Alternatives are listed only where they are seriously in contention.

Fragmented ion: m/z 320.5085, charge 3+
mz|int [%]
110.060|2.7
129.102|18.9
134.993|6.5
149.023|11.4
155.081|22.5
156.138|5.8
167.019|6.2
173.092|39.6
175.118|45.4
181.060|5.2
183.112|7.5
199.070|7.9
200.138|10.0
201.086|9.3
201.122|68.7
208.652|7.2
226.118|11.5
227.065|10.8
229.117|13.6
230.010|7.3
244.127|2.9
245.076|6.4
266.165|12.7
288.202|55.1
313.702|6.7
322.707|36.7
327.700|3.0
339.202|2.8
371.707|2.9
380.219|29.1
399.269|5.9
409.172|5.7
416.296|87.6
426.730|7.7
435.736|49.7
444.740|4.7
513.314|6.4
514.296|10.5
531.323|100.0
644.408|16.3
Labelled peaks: 173.092 [a2], 175.118 [y1], 200.138 [y3-NH3++], 201.086 [b2], 201.122 [DL-CO internal], 208.652 [y3++], 227.065 [ED-H2O internal], 229.117 [DL internal], 244.127 [DK internal], 245.076 [ED internal], 266.165 [y4++], 288.202 [y2], 313.702 [y5-H2O++], 322.707 [y5++], 371.707 [y6-NH3++], 380.219 [y6++], 399.269 [y3-NH3], 416.296 [y3], 435.736 [y7-H2O++], 444.740 [y7++], 513.314 [y4-H2O], 514.296 [y4-NH3], 531.323 [y4], 644.408 [y5]
Best hit: AEDLDKLR
Posterior probability: 0.99
Mods: none
Elemental formula: C40H70N12O15
Calculated mass: 958.5084 Da
Precursor neutral mass: 958.504 Da
Residues the ladder does not order: none

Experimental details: The biological material was derived from Homo sapiens. Dissociation method: HCD.